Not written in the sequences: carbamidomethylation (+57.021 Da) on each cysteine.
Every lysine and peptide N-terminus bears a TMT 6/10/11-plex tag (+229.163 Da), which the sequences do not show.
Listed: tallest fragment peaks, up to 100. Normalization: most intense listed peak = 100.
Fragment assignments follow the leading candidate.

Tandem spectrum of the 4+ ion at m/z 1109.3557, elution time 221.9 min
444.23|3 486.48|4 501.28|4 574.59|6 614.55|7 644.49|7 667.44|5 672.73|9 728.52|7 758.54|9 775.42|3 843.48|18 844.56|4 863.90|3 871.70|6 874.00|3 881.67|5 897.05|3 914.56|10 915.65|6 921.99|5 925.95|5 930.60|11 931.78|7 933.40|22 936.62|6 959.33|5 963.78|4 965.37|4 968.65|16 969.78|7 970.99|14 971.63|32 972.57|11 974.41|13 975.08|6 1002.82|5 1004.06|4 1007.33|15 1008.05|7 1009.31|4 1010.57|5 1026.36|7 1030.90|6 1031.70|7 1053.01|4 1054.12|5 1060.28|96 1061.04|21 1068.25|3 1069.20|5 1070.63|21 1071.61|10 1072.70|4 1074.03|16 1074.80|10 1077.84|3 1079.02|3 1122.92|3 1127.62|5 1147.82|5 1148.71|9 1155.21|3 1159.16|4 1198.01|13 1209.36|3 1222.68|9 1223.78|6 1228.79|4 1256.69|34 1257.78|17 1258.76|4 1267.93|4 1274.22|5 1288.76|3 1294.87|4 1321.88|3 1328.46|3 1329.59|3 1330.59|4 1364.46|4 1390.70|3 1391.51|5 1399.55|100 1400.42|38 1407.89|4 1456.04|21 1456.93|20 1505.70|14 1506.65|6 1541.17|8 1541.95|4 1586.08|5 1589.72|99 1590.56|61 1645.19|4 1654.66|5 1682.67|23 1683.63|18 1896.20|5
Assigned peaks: y3 = 444.23, y5 = 644.49, y9 = 1148.71, y16^2 = 1074.03, y22^2 = 1399.55, y22^3 = 933.40, y23^2 = 1456.04, y23^3 = 970.99, y25^2 = 1541.17, y26^2 = 1589.72, y26^3 = 1060.28, y28^2 = 1682.67, y31^3 = 1198.01, b4 = 614.55, b5 = 728.52, b6 = 843.48, b7 = 914.56, b8 = 971.63, b9 = 1070.63, b10 = 1127.62, b11 = 1256.69, b18^2 = 974.41, b22^2 = 1209.36, b27^2 = 1586.08, y24^2 or b14-H2O = 1505.70, b6 isotope = 844.56, b7 isotope = 915.65, b8 isotope = 972.57, b9 isotope = 1071.61, b11 isotope = 1257.78
Proposed sequence: ISAINDAGVGEPAVIPNVEIVEKEVAPDFELDAELRR at M+1
Confidence in the match: 35%
Other possibilities: ISAINDAGVGEPAVIPN[Deamidated]VEIVEKEVAPDFELDAELRR (confidence 35%); another sequence or form (confidence 30%)
Precursor neutral mass: 4433.394 Da (M+1 peak)

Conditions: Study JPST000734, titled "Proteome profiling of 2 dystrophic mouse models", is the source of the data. The sample derives from Mus musculus. Digest: trypsin. Instrument and fragmentation method: Q Exactive, CID. Fragments were measured at unit resolution, so match them within 0.5 m/z.